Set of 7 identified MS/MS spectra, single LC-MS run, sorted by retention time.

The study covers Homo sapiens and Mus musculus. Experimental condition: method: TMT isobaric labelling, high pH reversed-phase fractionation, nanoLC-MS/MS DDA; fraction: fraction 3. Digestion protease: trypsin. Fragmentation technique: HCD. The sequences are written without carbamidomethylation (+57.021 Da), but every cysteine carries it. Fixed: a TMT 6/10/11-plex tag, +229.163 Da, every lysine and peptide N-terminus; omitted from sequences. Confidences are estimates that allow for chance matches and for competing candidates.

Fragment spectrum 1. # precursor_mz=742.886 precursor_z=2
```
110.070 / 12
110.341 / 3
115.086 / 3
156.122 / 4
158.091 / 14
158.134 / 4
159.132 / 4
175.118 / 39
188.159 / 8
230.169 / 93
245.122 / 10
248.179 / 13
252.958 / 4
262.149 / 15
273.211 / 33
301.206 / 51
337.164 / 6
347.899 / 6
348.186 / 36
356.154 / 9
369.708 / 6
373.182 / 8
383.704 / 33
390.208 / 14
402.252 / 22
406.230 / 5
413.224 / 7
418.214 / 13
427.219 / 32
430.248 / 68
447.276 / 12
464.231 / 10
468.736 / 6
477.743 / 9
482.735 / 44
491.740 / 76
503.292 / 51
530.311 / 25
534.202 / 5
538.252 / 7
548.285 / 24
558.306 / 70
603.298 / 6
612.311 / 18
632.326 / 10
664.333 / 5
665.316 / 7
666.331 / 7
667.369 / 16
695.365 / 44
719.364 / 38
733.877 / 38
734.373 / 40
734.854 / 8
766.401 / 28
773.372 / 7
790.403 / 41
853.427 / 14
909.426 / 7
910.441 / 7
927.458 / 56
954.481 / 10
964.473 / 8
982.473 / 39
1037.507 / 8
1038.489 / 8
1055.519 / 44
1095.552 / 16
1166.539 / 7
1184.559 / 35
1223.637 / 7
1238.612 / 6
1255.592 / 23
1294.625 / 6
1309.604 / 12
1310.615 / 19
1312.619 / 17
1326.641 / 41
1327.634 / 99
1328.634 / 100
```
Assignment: AEQHASELQSR
Posterior probability: 99%
From protein: Laminin subunit alpha-1 (Lama1, P19137) | Protein's organism: Mus musculus | Measured neutral mass: 1483.757 Da
Peaks accounted for:
| m/z | ion |
|---|---|
| 175.12 | y1 |
| 262.15 | y2 |
| 390.21 | y3 |
| 503.29 | y4 |
| 719.36 | y6 |
| 790.40 | y7 |
| 927.46 | y8 |
| 464.23 | y8²⁺ |
| 1055.52 | y9 |
| 1184.56 | y10 |
| 301.21 | b1 |
| 430.25 | b2 |
| 558.31 | b3 |
| 695.37 | b4 |
| 766.40 | b5 |
| 383.70 | b5²⁺ |
| 853.43 | b6 |
| 427.22 | b6²⁺ |
| 982.47 | b7 |
| 491.74 | b7²⁺ |
| 1095.55 | b8 |
| 548.29 | b8²⁺ |
| 612.31 | b9²⁺ |
| 158.09 | y1-NH3 |
| 245.12 | y2-NH3 |
| 373.18 | y3-NH3 |
| 773.37 | y7-NH3 |
| 910.44 | y8-NH3 |
| 1037.51 | y9-H2O |
| 1038.49 | y9-NH3 |
| 1166.54 | y10-H2O |
| 418.21 | b6-H2O²⁺ |
| 482.74 | b7-H2O²⁺ |
| 273.21 | a1 |
| 402.25 | a2 |
| 530.31 | a3 |
| 667.37 | a4 |
| 954.48 | a7 |
| 733.88 | parent-H2O²⁺ |
| 734.37 | parent-NH3²⁺ |
| 110.07 | H immonium |
| 230.17 | intact tag |

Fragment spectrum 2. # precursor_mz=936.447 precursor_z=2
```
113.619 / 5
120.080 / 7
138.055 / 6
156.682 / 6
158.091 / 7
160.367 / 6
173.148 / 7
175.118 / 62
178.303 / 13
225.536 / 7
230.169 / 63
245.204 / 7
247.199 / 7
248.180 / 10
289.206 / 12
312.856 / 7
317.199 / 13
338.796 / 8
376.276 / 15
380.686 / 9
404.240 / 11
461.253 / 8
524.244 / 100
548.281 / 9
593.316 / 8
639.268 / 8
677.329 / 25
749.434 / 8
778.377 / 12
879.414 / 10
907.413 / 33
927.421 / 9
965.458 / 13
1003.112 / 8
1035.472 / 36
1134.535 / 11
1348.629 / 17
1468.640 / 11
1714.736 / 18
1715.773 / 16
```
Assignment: SSGSETEQVVDFSDR
Posterior probability: 99%
Measured neutral mass: 1870.879 Da
Peaks accounted for:
| m/z | ion |
|---|---|
| 175.12 | y1 |
| 524.24 | y4 |
| 639.27 | y5 |
| 965.46 | y8 |
| 1468.64 | y13 |
| 317.20 | b1 |
| 461.25 | b3 |
| 548.28 | b4 |
| 677.33 | b5 |
| 778.38 | b6 |
| 907.41 | b7 |
| 1035.47 | b8 |
| 1134.54 | b9 |
| 1348.63 | b11 |
| 158.09 | y1-NH3 |
| 289.21 | a1 |
| 879.41 | a7 |
| 927.42 | parent-H2O²⁺ |
| 120.08 | F immonium |
| 230.17 | intact tag |

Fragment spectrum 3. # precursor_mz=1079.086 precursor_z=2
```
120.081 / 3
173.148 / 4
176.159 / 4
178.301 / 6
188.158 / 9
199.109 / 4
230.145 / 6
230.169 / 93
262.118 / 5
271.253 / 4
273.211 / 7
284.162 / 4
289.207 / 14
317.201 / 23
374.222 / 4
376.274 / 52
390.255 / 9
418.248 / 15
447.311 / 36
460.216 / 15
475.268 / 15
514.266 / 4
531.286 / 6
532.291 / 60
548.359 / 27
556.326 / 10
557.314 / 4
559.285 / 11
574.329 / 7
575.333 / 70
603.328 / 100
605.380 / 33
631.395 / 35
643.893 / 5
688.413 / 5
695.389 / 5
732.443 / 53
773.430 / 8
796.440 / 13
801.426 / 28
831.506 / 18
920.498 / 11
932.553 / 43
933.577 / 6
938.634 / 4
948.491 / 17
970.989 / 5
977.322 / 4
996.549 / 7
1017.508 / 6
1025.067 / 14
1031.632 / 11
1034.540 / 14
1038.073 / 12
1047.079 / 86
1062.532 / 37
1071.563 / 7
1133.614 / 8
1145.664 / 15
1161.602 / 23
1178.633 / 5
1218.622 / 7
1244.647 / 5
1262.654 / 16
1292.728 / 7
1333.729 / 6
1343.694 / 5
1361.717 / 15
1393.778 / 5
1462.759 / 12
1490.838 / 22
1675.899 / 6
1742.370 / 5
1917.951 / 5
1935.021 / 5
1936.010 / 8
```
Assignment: STGGAPTFNVTVTM[Oxidation]TAK
Posterior probability: 99%
From protein: Profilin-1 (Pfn1, P62962) | Protein's organism: Mus musculus | Measured neutral mass: 2156.157 Da
Peaks accounted for:
| m/z | ion |
|---|---|
| 376.27 | y1 |
| 447.31 | y2 |
| 548.36 | y3 |
| 695.39 | y4 |
| 796.44 | y5 |
| 996.55 | y7 |
| 317.20 | b1 |
| 418.25 | b2 |
| 475.27 | b3 |
| 532.29 | b4 |
| 603.33 | b5 |
| 801.43 | b7 |
| 948.49 | b8 |
| 1062.53 | b9 |
| 1161.60 | b10 |
| 1262.65 | b11 |
| 1361.72 | b12 |
| 1462.76 | b13 |
| 631.40 | y4-CH4SO |
| 732.44 | y5-CH4SO |
| 831.51 | y6-CH4SO |
| 932.55 | y7-CH4SO |
| 1145.66 | y9-CH4SO |
| 1292.73 | y10-CH4SO |
| 1393.78 | y11-CH4SO |
| 1490.84 | y12-CH4SO |
| 1244.65 | b11-H2O |
| 1343.69 | b12-H2O |
| 289.21 | a1 |
| 390.26 | a2 |
| 575.33 | a5 |
| 773.43 | a7 |
| 920.50 | a8 |
| 1034.54 | a9 |
| 1133.61 | a10 |
| 1333.73 | a12 |
| 1047.08 | parent-CH4SO²⁺ |
| 199.11 | int. PT |
| 262.12 | int. FN |
| 460.22 | int. PTFN |
| 559.29 | int. PTFNV |
| 120.08 | F immonium |
| 230.17 | intact tag |

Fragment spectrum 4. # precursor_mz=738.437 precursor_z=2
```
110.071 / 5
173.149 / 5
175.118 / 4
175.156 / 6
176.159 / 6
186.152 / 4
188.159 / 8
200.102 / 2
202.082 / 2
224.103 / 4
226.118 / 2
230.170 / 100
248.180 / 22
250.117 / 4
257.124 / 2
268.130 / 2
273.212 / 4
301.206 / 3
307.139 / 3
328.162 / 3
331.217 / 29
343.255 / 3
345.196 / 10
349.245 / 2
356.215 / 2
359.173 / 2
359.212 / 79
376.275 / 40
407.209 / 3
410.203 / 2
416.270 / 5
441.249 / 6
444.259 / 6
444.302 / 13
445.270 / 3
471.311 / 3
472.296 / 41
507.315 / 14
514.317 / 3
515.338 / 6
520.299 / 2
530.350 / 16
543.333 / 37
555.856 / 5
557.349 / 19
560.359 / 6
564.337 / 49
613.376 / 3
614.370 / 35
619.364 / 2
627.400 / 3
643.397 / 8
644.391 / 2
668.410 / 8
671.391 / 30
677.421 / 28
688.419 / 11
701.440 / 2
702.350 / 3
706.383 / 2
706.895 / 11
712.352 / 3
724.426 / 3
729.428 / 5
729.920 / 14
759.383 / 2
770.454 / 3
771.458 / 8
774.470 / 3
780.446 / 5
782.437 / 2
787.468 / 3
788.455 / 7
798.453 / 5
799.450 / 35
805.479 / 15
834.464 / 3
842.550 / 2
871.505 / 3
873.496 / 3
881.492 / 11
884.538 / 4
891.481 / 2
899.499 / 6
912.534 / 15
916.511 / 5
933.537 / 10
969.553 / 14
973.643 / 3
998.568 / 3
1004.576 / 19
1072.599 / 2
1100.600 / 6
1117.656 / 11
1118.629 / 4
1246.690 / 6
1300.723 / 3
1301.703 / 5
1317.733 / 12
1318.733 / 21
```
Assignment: EIAQQLGMK
Posterior probability: 99%
From protein: NADH dehydrogenase [ubiquinone] 1 alpha subcomplex subunit 10, mitochondrial (Ndufa10, Q99LC3) | Protein's organism: Mus musculus | Measured neutral mass: 1474.859 Da
Peaks accounted for:
| m/z | ion |
|---|---|
| 376.28 | y1 |
| 507.32 | y2 |
| 564.34 | y3 |
| 677.42 | y4 |
| 805.48 | y5 |
| 933.54 | y6 |
| 1004.58 | y7 |
| 1117.66 | y8 |
| 359.21 | b1 |
| 472.30 | b2 |
| 543.33 | b3 |
| 671.39 | b4 |
| 799.45 | b5 |
| 912.53 | b6 |
| 969.55 | b7 |
| 1100.60 | b8 |
| 788.46 | y5-NH3 |
| 916.51 | y6-NH3 |
| 331.22 | a1 |
| 444.30 | a2 |
| 515.34 | a3 |
| 643.40 | a4 |
| 771.46 | a5 |
| 884.54 | a6 |
| 1072.60 | a8 |
| 729.43 | parent-H2O²⁺ |
| 729.92 | parent-NH3²⁺ |
| 200.10 | int. AQ |
| 257.12 | int. QQ |
| 328.16 | int. AQQ |
| 230.17 | intact tag |

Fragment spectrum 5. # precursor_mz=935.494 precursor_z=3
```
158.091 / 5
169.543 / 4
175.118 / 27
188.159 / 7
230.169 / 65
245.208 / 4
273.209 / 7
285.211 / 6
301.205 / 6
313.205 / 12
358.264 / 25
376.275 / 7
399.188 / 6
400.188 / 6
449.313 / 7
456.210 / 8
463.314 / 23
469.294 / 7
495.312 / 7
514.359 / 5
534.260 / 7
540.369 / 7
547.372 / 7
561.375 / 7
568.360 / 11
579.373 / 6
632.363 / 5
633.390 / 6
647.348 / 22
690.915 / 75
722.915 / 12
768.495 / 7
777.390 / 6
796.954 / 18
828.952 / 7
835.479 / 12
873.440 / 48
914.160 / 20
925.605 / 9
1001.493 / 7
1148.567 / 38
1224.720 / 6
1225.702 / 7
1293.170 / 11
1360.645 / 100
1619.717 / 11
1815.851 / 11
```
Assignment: M[Oxidation]VGVKPVGSDPDFQPELSGAGSR
Posterior probability: 90%
Measured neutral mass: 2803.460 Da
Peaks accounted for:
| m/z | ion |
|---|---|
| 175.12 | y1 |
| 534.26 | y6 |
| 647.35 | y7 |
| 873.44 | y9 |
| 1001.49 | y10 |
| 1148.57 | y11 |
| 1360.65 | y13 |
| 1619.72 | y16 |
| 1815.85 | y18 |
| 632.36 | b4 |
| 495.31 | b5²⁺ |
| 722.92 | b10²⁺ |
| 828.95 | b12²⁺ |
| 158.09 | y1-NH3 |
| 469.29 | b3-CH4SO |
| 568.36 | b4-CH4SO |
| 914.16 | parent-CH4SO³⁺ |
| 456.21 | int. PVGSD |
| 230.17 | intact tag |

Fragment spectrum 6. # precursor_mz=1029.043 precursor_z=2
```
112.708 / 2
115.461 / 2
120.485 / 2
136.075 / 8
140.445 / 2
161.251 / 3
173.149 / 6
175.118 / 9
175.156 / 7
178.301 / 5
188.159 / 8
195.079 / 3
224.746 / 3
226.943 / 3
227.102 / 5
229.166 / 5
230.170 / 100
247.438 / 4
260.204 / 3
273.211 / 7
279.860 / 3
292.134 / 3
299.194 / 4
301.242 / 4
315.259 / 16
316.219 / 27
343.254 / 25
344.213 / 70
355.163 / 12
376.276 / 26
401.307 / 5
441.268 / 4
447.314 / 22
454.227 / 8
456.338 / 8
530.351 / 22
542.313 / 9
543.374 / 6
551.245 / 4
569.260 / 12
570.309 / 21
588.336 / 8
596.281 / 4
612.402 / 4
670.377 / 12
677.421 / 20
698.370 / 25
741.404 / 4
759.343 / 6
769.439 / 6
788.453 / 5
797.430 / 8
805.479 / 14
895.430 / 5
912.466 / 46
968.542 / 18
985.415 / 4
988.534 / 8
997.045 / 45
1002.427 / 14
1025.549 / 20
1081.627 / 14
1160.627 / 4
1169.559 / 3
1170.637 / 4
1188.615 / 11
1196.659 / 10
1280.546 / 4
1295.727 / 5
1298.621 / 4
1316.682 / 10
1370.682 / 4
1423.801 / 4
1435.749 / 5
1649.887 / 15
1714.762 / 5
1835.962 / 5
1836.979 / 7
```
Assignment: NPEQVDLYQFM[Oxidation]AK
Posterior probability: 99%
Measured neutral mass: 2056.071 Da
Peaks accounted for:
| m/z | ion |
|---|---|
| 376.28 | y1 |
| 447.31 | y2 |
| 344.21 | b1 |
| 441.27 | b2 |
| 570.31 | b3 |
| 698.37 | b4 |
| 797.43 | b5 |
| 912.47 | b6 |
| 1025.55 | b7 |
| 1188.62 | b8 |
| 1316.68 | b9 |
| 530.35 | y3-CH4SO |
| 677.42 | y4-CH4SO |
| 805.48 | y5-CH4SO |
| 968.54 | y6-CH4SO |
| 1081.63 | y7-CH4SO |
| 1196.66 | y8-CH4SO |
| 1295.73 | y9-CH4SO |
| 1649.89 | y12-CH4SO |
| 895.43 | b6-NH3 |
| 316.22 | a1 |
| 542.31 | a3 |
| 670.38 | a4 |
| 769.44 | a5 |
| 997.05 | parent-CH4SO²⁺ |
| 355.16 | int. PEQ |
| 569.26 | int. PEQVD |
| 136.08 | Y immonium |
| 230.17 | intact tag |

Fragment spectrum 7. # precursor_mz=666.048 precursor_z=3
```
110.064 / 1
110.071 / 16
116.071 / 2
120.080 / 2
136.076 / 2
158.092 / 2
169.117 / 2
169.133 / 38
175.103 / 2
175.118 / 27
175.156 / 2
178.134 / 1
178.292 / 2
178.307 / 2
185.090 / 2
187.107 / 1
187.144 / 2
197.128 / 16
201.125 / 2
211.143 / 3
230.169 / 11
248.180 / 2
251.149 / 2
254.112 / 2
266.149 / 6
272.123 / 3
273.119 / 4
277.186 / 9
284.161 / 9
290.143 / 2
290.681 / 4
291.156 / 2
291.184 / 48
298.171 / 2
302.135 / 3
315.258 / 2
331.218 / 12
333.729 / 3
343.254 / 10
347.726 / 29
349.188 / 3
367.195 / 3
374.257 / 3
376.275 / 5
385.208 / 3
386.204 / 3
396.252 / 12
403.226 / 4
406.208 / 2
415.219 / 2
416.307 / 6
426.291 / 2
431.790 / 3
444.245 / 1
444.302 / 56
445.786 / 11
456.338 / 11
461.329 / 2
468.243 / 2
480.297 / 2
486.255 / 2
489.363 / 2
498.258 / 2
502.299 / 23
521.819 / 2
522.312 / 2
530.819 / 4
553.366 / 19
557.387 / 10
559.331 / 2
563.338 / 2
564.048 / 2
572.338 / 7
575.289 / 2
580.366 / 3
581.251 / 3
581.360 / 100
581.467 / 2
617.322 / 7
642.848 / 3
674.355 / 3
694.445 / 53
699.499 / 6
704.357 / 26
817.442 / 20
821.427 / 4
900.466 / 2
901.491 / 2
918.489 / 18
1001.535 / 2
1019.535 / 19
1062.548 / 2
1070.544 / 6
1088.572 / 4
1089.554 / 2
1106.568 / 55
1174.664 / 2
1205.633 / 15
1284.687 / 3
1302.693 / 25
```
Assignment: TLHLPVSTTLSDVLDR
Posterior probability: 99%
Measured neutral mass: 1995.122 Da
Peaks accounted for:
| m/z | ion |
|---|---|
| 175.12 | y1 |
| 290.14 | y2 |
| 403.23 | y3 |
| 502.30 | y4 |
| 617.32 | y5 |
| 704.36 | y6 |
| 817.44 | y7 |
| 918.49 | y8 |
| 1019.54 | y9 |
| 1106.57 | y10 |
| 1205.63 | y11 |
| 1302.69 | y12 |
| 331.22 | b1 |
| 444.30 | b2 |
| 581.36 | b3 |
| 291.18 | b3²⁺ |
| 694.45 | b4 |
| 347.73 | b4²⁺ |
| 396.25 | b5²⁺ |
| 445.79 | b6²⁺ |
| 158.09 | y1-NH3 |
| 273.12 | y2-NH3 |
| 386.20 | y3-NH3 |
| 1284.69 | y12-H2O |
| 642.85 | y12-H2O²⁺ |
| 426.29 | b2-H2O |
| 480.30 | b7-H2O²⁺ |
| 530.82 | b8-H2O²⁺ |
| 416.31 | a2 |
| 553.37 | a3 |
| 169.13 | int. PV-CO |
| 187.11 | int. VS |
| 197.13 | int. PV |
| 201.13 | int. LS |
| 211.14 | int. LP |
| 251.15 | int. LH |
| 266.15 | int. PVS-H2O |
| 284.16 | int. PVS |
| 302.14 | int. SDV |
| 385.21 | int. PVST |
| 415.22 | int. LSDV |
| 486.26 | int. PVSTT |
| 110.07 | H immonium |
| 230.17 | intact tag |